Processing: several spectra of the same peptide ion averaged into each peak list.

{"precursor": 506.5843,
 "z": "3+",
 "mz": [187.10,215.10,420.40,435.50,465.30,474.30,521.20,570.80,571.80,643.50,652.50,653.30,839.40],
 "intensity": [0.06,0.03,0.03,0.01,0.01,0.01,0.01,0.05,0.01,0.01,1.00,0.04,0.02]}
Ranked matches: {"TIYVSDPTWGNHK": "probable, 90%"}
Mods: none; Molecular formula: C69H100N18O21; Calculated monoisotopic mass: 1516.7310 Da; Bond coverage: 3 of 12; Taxon: Schizosaccharomyces pombe
Labelled peaks: {"a2": 187.10, "b2": 215.10, "y7²⁺": 420.40, "y10²⁺": 570.80, "y11²⁺": 652.50, "y7": 839.40}

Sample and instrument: The analysed material came from Schizosaccharomyces pombe. Fragmentation technique: CID. MS2 resolution: low (0.5 m/z tolerance).